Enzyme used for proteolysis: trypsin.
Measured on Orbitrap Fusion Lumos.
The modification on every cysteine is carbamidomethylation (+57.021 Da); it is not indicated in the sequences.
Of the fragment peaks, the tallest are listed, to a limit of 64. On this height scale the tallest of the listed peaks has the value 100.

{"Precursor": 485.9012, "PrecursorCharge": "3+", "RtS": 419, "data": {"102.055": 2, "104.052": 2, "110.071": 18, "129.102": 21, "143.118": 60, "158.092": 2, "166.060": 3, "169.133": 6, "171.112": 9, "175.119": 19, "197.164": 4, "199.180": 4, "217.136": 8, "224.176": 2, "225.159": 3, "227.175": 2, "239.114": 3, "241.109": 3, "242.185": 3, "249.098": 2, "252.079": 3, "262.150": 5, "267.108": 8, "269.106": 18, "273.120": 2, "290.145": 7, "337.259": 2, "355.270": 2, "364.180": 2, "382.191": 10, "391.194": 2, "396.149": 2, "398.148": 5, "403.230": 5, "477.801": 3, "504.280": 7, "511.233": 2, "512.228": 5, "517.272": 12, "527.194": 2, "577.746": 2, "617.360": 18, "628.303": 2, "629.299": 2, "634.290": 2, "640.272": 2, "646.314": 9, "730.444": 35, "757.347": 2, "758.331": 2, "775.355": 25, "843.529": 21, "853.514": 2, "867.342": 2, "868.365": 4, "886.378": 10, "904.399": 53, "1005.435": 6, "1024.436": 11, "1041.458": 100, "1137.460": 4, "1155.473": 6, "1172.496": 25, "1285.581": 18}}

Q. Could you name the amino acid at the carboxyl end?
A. Arginine, R.

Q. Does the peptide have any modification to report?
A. No reportable modification.

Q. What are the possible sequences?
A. GLIMHEEENLDR
Conf.: almost certain

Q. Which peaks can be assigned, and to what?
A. {"y1": 175.119, "y2": 290.145, "y3": 403.230, "y4": 517.272, "y5": 646.314, "y6": 775.355, "y7": 904.399, "y8": 1041.458, "y9": 1172.496, "y10": 1285.581, "b2": 171.112, "y1-NH3": 158.092, "y2-NH3": 273.120, "y5-H2O": 628.303, "y6-H2O": 757.347, "y6-NH3": 758.331, "y8-NH3": 1024.436, "y8-H2O 2+": 512.228, "y9-NH3": 1155.473, "y9-H2O 2+": 577.746, "y10-H2O 2+": 634.290, "a2": 143.118, "internal-LI-CO": 199.180, "internal-LI": 227.175, "internal-HE-CO": 239.114, "internal-MH-CO": 241.109, "internal-HE-H2O": 249.098, "internal-HE": 267.108, "internal-MH": 269.106, "internal-IMH": 382.191, "internal-HEE": 396.149, "internal-MHE": 398.148, "internal-IMHE": 511.233, "internal-MHEE": 527.194, "E immonium": 102.055, "M immonium": 104.052, "H immonium": 110.071}

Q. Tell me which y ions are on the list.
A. y1, y2, y3, y4, y5, y6, y7, y8, y9 and y10.

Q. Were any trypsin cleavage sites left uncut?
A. Zero missed sites.